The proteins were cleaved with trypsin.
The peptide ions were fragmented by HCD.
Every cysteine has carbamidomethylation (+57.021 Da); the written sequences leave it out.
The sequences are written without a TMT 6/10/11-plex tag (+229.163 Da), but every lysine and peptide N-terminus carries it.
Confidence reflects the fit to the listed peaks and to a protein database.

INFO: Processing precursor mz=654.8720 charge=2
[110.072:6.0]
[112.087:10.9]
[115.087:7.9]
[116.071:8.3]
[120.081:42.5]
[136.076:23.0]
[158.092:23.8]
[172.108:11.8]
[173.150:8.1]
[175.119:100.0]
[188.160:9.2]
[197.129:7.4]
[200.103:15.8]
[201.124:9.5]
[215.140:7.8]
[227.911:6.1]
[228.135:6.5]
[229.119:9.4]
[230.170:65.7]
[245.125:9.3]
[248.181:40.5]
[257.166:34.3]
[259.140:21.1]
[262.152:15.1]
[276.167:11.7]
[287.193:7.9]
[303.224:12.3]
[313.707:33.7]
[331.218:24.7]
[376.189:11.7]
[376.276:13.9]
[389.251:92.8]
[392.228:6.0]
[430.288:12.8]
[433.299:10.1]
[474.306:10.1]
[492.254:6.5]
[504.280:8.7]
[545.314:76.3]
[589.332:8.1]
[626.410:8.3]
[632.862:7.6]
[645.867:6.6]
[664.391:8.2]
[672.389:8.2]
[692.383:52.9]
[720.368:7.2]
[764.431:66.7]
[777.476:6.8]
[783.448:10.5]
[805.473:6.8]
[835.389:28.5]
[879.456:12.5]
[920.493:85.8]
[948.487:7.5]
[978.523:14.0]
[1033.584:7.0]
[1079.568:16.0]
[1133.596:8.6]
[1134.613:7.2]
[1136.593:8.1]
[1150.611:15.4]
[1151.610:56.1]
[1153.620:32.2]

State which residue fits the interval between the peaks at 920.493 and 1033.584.
Gap 113.091: leucine or isoleucine (L/I), residue mass 113.084.

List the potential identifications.
TVDFIDLTR
Assignment confidence: confident, 99%

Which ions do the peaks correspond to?
175.119 [y1], 276.167 [y2], 389.251 [y3], 504.280 [y4], 764.431 [y6], 879.456 [y7], 978.523 [y8], 331.218 [b1], 430.288 [b2], 545.314 [b3], 692.383 [b4], 805.473 [b5], 920.493 [b6], 1033.584 [b7], 1134.613 [b8], 158.092 [y1-NH3], 259.140 [y2-NH3], 303.224 [a1], 664.391 [a4], 777.476 [a5], 645.867 [prec-H2O++], 197.129 [internal LT-H2O], 201.124 [internal ID-CO], 215.140 [internal LT], 229.119 [internal ID], 376.189 [internal DFI], 112.087 [immonium R-NH3], 120.081 [immonium F], 230.170 [tag ion]

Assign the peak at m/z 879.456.
m/z 879.456 is assigned as y7, that is, the last 7 residues (DFIDLTR), charge 1+.

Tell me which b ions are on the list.
b1, b2, b3, b4, b5, b6, b7 and b8.

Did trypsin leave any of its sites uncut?
None were missed.

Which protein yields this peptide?
Isoform 5 of SUMO-interacting motif-containing protein 1 (SIMC1, Q8NDZ2-5), residues 42 to 50.